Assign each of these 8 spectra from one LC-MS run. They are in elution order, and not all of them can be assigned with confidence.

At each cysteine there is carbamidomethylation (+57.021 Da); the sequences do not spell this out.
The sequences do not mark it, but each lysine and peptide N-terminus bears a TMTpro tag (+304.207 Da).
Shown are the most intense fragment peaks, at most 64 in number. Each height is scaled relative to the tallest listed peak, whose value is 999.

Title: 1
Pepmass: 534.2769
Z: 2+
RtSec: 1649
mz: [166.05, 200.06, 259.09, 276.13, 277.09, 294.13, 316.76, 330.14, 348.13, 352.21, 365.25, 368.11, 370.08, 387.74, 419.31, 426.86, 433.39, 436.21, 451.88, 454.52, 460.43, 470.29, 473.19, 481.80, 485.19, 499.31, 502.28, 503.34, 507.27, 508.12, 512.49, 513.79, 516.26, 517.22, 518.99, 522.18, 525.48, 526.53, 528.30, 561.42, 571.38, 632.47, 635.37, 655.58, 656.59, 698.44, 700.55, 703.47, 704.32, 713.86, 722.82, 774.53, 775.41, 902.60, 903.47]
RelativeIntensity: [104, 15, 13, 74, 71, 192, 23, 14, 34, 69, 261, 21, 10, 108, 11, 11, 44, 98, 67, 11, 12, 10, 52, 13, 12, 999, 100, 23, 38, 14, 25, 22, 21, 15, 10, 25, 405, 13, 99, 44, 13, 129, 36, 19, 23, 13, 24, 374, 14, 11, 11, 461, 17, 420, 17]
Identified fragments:
* 166.05 = y1 +M[Oxidation]
* 294.13 = y2 +Q
* 365.25 = y3 +A
* 436.21 = y4 +A
* 507.27 = y5 +A
* 635.37 = y6 +Q
* 433.39 = b1 +Q
* 561.42 = b2 +Q
* 632.47 = b3 +A
* 703.47 = b4 +A
* 774.53 = b5 +A
* 902.60 = b6 +Q
* 276.13 = y2-H2O
* 348.13 = y3-NH3
* 525.48 = precursor-H2O++
* 508.12 = y5 isotope
* 704.32 = b4 isotope
* 775.41 = b5 isotope
* 903.47 = b6 isotope
Rank 1: QQAAAQM[Oxidation]
Est. probability: 99%
Modifications: oxidation on M7; Molecular formula: C37[13C]7H75N11[15N]2O15S; Share of listed intensity explained: 58%; Bond coverage: 6 of 6; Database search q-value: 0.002; Specificity: one end was not made by the enzyme

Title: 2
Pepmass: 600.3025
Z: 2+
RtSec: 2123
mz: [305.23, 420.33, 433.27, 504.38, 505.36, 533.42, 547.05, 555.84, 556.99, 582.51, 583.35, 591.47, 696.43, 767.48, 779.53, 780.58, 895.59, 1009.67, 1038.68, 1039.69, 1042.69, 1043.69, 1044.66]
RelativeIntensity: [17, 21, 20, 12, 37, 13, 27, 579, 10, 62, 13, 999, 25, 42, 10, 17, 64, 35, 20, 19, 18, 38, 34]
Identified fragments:
* 305.23 = y3 +NTA
* 433.27 = y4 +Q
* 533.42 = b2 +NN
* 696.43 = b3 +Y
* 767.48 = b4 +A
* 895.59 = b5 +Q
* 1009.67 = b6 +N
* 505.36 = a2
* 591.47 = precursor-H2O++
Rank 1: NNYAQNTA
Est. probability: 90%
Modifications: only the fixed ones; Molecular formula: C44[13C]7H79N13[15N]2O18; Share of listed intensity explained: 59%; Bond coverage: 5 of 7; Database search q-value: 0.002; Specificity: one end was not made by the enzyme

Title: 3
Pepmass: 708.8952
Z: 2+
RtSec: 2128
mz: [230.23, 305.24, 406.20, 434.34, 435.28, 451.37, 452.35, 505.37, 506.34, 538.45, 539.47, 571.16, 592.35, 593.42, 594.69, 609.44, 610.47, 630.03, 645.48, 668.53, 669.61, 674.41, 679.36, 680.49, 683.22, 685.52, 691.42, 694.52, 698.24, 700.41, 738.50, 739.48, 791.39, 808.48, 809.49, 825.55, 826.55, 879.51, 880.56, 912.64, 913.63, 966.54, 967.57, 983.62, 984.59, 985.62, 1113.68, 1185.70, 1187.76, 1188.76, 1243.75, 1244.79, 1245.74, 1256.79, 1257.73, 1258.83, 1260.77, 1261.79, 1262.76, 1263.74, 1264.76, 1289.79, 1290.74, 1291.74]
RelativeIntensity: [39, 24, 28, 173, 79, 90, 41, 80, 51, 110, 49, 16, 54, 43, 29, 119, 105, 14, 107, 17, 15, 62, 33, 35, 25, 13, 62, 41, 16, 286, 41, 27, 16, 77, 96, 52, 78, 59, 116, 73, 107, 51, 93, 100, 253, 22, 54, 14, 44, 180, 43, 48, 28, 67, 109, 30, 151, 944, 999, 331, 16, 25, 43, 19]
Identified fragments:
* 451.37 = y1 +K
* 538.45 = y2 +S
* 609.44 = y3 +A
* 738.50 = y4 +E
* 825.55 = y5 +S
* 912.64 = y6 +S
* 983.62 = y7 +A
* 434.34 = b1 +E
* 505.37 = b2 +A
* 592.35 = b3 +S
* 679.36 = b4 +S
* 879.51 = b6 +EA
* 539.47 = y2 isotope
Rank 1: EASSEASK
Est. probability: 99%
Modifications: only the fixed ones; Molecular formula: C47[13C]14H103N11[15N]4O22; Share of listed intensity explained: 16%; Bond coverage: 7 of 7; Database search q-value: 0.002; Specificity: one end was not made by the enzyme

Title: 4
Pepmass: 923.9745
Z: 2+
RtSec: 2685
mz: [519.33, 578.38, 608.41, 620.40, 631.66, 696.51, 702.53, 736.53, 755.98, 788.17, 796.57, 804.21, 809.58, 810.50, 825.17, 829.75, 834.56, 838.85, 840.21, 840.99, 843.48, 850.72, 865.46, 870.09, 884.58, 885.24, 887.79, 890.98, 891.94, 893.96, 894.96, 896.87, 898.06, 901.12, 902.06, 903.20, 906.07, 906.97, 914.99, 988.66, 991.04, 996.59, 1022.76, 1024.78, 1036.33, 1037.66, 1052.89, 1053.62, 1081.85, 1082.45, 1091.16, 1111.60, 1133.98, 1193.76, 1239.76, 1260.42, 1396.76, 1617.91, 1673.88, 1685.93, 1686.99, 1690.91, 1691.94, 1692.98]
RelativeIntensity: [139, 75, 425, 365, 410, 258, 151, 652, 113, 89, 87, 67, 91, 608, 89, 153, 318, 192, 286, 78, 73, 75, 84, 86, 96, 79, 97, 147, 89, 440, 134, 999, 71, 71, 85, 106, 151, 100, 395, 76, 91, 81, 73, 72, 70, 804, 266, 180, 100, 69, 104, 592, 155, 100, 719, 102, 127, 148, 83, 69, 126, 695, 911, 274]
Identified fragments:
* 736.53 = y3 +REK
* 1037.66 = y5 +WD
* 519.33 = y5++
* 1239.76 = y7 +SD
* 620.40 = y7++
* 608.41 = b3 +STD
* 810.50 = b5 +SD
* 996.59 = b6 +W
* 1111.60 = b7 +D
* 1396.76 = b9 +RE
* 834.56 = y4-NH3
* 914.99 = precursor-H2O++
Rank 1: STDSDWDREK
Est. probability: 95%
Modifications: only the fixed ones; Molecular formula: C66[13C]14H125N17[15N]4O28; Share of listed intensity explained: 37%; Bond coverage: 5 of 9; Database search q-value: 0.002; Specificity: one end was not made by the enzyme

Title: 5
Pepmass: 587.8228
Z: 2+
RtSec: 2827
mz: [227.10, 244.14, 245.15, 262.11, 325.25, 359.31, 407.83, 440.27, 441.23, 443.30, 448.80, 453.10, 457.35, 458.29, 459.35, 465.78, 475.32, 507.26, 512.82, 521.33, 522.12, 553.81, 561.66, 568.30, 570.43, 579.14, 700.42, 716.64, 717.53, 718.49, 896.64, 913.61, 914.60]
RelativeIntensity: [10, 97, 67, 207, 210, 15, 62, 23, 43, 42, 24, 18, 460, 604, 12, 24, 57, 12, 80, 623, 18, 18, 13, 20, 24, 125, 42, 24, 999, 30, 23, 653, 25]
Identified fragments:
* 262.11 = y2 +QD
* 458.29 = y4 +PV
* 475.32 = b2 +GI
* 717.53 = b4 +NQ
* 913.61 = b6 +PV
* 244.14 = y2-H2O
* 440.27 = y4-H2O
* 441.23 = y4-NH3
* 568.30 = y5-H2O
* 457.35 = b2-H2O
* 896.64 = b6-NH3
* 579.14 = precursor-H2O++
* 459.35 = y4 isotope
* 718.49 = b4 isotope
* 914.60 = b6 isotope
Rank 1: GINQPVQD
Est. probability: 75%

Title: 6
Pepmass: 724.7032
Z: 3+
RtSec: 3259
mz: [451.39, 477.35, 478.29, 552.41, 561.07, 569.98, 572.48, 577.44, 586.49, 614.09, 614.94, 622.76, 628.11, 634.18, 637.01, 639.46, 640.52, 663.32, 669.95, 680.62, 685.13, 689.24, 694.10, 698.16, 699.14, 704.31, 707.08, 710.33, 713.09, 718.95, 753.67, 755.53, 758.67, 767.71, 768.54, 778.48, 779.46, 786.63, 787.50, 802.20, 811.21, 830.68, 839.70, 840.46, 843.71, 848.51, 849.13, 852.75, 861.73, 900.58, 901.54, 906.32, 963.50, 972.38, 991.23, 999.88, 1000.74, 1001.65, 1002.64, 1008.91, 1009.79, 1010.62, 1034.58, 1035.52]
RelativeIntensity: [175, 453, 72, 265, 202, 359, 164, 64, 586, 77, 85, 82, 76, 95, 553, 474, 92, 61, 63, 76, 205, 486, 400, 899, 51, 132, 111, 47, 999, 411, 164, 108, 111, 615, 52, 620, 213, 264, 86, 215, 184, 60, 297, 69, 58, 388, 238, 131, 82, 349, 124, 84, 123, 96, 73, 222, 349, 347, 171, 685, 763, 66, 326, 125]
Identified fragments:
* 451.39 = y1 +K
* 552.41 = y2 +T
* 639.46 = y3 +S
* 786.63 = y4 +F
* 900.58 = y5 +N
* 1001.65 = y6 +T
* 569.98 = y7++ +H
* 634.18 = y9++ +GA
* 698.16 = y11++ +GA
* 755.53 = y12++ +N[Deamidated]
* 848.51 = y13++ +W
* 477.35 = b2 +GD
* 663.32 = b3 +W
* 778.48 = b4 +N[Deamidated]
* 963.50 = b7 +GAG
* 1034.58 = b8 +A
* 586.49 = b9++ +H
* 637.01 = b10++ +T
* 694.10 = b11++ +N
* 767.71 = b12++ +F
* 811.21 = b13++ +S
* 861.73 = b14++ +T
* 577.44 = b9-H2O++
* 685.13 = b11-H2O++
* 718.95 = precursor-H2O+++
* 478.29 = b2 isotope
* 640.52 = y3 isotope
* 779.46 = b4 isotope
* 787.50 = y4 isotope
* 901.54 = y5 isotope
* 1002.64 = y6 isotope
* 1035.52 = b8 isotope
Rank 1: GDWN[Deamidated]GAGAHTNFSTK
Est. probability: 95%
Modifications: deamidation on N4; Molecular formula: C83[13C]14H144N22[15N]4O30; Share of listed intensity explained: 59%; Bond coverage: 12 of 14; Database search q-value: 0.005

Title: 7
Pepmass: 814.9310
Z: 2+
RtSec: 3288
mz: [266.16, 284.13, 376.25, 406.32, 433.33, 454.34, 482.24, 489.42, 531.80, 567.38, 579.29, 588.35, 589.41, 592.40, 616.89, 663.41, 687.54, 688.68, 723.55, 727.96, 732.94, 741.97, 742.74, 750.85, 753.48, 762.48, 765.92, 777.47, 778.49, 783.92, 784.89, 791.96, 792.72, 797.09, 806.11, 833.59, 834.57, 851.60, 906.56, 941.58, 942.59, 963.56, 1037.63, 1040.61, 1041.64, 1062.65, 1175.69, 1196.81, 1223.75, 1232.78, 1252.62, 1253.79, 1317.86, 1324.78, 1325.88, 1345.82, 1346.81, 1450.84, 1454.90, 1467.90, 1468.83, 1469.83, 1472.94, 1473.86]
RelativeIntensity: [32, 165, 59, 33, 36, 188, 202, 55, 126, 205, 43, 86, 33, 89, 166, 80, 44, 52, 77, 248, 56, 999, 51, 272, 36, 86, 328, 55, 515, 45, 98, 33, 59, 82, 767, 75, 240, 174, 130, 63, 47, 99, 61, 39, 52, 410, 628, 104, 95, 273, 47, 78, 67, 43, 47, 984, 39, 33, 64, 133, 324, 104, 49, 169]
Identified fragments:
* 284.13 = y2 +HQ
* 454.34 = y4 +GL
* 567.38 = y5 +I
* 723.55 = y7 +GV
* 851.60 = y8 +Q
* 1037.63 = y10 +AD
* 1223.75 = y12 +GE
* 406.32 = b1 +T
* 592.40 = b3 +GE
* 663.41 = b4 +A
* 778.49 = b5 +D
* 906.56 = b6 +Q
* 963.56 = b7 +G
* 1062.65 = b8 +V
* 1175.69 = b9 +I
* 1232.78 = b10 +G
* 1345.82 = b11 +L
* 741.97 = b12++ +H
* 266.16 = y2-H2O
* 833.59 = y8-H2O
* 834.57 = y8-NH3
* 1317.86 = a11
* 1454.90 = a12
* 806.11 = precursor-H2O++
* 1346.81 = b11 isotope
Rank 1: TGEADQGVIGLHQ
Est. probability: 99%
Modifications: only the fixed ones; Molecular formula: C63[13C]7H114N18[15N]2O24; Share of listed intensity explained: 64%; Bond coverage: 11 of 12; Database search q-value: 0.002; Specificity: one end was not made by the enzyme

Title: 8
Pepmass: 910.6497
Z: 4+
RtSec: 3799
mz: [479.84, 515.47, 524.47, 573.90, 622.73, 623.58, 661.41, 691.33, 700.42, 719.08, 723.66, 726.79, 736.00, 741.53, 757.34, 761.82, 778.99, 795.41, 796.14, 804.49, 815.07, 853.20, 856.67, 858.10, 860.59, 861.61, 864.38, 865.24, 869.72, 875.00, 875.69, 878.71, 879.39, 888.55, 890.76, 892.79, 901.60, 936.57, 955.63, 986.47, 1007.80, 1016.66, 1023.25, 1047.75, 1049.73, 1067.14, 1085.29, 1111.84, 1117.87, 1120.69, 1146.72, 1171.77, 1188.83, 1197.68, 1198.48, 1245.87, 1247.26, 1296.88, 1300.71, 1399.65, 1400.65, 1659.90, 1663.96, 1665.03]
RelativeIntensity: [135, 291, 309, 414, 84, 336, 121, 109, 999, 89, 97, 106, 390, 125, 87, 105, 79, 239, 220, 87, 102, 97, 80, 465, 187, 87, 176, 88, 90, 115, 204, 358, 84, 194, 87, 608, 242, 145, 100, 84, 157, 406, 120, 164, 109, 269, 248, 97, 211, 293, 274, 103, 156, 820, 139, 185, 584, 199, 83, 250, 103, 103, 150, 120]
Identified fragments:
* 757.34 = y5
* 858.10 = y6 +T
* 986.47 = y7 +Q
* 1399.65 = y12
* 700.42 = y12++
* 736.00 = y13++ +A
* 864.38 = y16++ +EGA
* 892.79 = y17++ +G
* 936.57 = y18++ +S
* 1016.66 = y19++ +C
* 1067.14 = y20++ +T
* 1117.87 = y21++ +T
* 1247.26 = y23++ +VC
* 1296.88 = y24++ +V
* 661.41 = b3 +DIQ
* 875.69 = b5 +VD
* 1047.75 = b7 +TA
* 524.47 = b7++
* 1146.72 = b8 +V
* 573.90 = b8++
* 1245.87 = b9 +V
* 1049.73 = b17++
* 1085.29 = b18++ +A
* 1120.69 = b19++ +A
* 515.47 = b2-H2O
* 1111.84 = b19-H2O++
* 623.58 = y10++ or b9++
* 1197.68 = y22++ or b21++
* 1400.65 = y12 isotope
Rank 1: DIQVDTAVVCTTCSGEGAAPGTSAQTCDM[Oxidation]CR with an M+1 precursor
Est. probability: 98%
Modifications: oxidation on M29; Molecular formula: C136[13C]7H237N41[15N]2O57S5; Share of listed intensity explained: 66%; Bond coverage: 17 of 30; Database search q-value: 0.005

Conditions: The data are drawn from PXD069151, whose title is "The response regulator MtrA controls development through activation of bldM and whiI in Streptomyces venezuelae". The sample was prepared from Streptomyces venezuelae. Mycelium from 5-day agar colonies lysed (SDS, French press, boiling), methanol/chloroform precipitated, trypsin digested, TMT16plex (12 channels) labelled, pooled, high-pH reversed-phase fractionated, analysed on Orbitrap Eclipse with RTS. Recorded for this sample: strain: NRRL B-65442; material: mycelium from agar colonies; time: 5 days; mixed channels: wild type and mtrA deletion, each on MYM agar and R2YE agar; genome: NZ_CP018074.1. Cleavage enzyme: trypsin. Instrument: Orbitrap Eclipse (fragmentation by CID). Expect fragment mass errors of up to 0.5 m/z.